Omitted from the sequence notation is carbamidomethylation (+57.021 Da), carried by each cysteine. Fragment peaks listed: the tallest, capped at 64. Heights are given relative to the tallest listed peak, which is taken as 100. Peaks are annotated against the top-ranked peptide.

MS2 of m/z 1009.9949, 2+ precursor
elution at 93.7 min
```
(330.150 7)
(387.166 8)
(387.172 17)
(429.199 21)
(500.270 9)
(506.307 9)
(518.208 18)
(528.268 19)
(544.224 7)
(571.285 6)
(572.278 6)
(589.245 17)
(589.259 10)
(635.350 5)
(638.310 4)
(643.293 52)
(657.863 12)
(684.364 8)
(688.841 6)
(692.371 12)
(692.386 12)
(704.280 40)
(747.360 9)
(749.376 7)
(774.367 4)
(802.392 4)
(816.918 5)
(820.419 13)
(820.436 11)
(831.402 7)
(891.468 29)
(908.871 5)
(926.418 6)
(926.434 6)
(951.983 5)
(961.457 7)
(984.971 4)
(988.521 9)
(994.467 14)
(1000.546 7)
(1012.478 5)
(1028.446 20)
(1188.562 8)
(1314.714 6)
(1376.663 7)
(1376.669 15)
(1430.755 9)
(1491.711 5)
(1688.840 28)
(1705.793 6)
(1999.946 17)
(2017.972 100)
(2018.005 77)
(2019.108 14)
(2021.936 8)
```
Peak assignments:
| m/z | ion |
|---|---|
| 571.285 | y5 |
| 684.364 | y6 |
| 831.402 | y7 |
| 994.467 | y8 |
| 1376.669 | y11 |
| 688.841 | y11++ |
| 1491.711 | y12 |
| 1705.793 | y14 |
| 429.199 | b4 |
| 528.268 | b5 |
| 643.293 | b6 |
| 926.418 | b8 |
| 1188.562 | b10 |
| 500.270 | a5 |
Best hit: VDVDVDPWVYM(+15.99)IGFGYK
P(correct): 0.90
Runners-up: none close
PTMs: oxidation on M11 | Precursor error: +12.7 ppm | Share of listed intensity explained: 23% | Measured neutral mass: 2017.975 Da

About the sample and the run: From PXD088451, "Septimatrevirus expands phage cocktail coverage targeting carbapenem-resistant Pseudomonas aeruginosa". The sample was digested using trypsin. The instrument used was timsTOF HT.